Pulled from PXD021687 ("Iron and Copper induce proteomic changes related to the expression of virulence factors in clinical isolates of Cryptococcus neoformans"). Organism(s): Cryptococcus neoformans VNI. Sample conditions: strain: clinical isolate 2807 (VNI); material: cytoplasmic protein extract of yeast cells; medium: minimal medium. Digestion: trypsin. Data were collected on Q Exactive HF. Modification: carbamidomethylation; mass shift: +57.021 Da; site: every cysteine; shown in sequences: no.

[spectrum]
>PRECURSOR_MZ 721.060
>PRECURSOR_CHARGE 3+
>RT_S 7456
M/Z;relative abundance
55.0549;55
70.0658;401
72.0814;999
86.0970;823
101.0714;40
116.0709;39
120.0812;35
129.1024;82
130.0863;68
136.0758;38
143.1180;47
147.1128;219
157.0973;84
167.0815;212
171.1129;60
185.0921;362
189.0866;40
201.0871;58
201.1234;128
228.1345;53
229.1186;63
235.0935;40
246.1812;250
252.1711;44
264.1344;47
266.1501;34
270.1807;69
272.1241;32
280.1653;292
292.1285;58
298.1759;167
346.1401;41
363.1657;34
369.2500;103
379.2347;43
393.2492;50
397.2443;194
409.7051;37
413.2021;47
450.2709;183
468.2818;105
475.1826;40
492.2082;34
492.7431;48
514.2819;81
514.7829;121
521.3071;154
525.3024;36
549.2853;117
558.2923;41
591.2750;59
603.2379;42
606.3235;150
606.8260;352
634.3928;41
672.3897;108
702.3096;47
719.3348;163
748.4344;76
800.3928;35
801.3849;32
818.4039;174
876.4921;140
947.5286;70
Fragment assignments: 147.11 y(1) +K, 246.18 y(2) +V, 393.25 y(3) +F, 450.27 y(4) +G, 521.31 y(5) +A, 634.39 y(6) +I, 748.43 y(7) +N, 876.49 y(9) +GA, 947.53 y(10) +A, 672.39 y(14)^2+, 292.13 b(2) +QY, 363.17 b(3) +A, 492.21 b(4) +E, 719.33 b(7) +AGV, 818.40 b(8) +V, 129.10 y(1)-H2O, 130.09 y(1)-NH3, 346.14 b(3)-NH3, 475.18 b(4)-NH3, 603.24 b(6)-NH3, 702.31 b(7)-NH3, 800.39 b(8)-H2O, 101.07 a(1), 264.13 a(2), 143.12 internal VA-CO, 157.10 internal GV, 167.08 internal PS-H2O, 171.11 internal VA, 185.09 internal PS, 201.09 internal AE, 201.12 internal SL, 228.13 internal NI, 272.12 internal AEA, 280.17 internal PSL-H2O, 298.18 internal PSL, 397.24 internal VPSL, 468.28 internal PSLVA, 525.30 internal PSLVAG, 70.07 immonium P, 72.08 immonium V, 86.10 immonium L/I, 120.08 immonium F, 136.08 immonium Y
Peptide matches: {"QYAEAGVVPSLVAGANIAGFVK": "99%"}
PTMs: none
Molecular formula: C99H157N25O29
Calculated monoisotopic mass: 2160.1579 Da
Bond coverage: 14 of 21
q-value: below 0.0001
Protein's organism: Cryptococcus neoformans
Measured neutral mass: 2160.158 Da
Residues the ladder does not order: Q1-Y2, A5-V7, P9-V12, G14-A15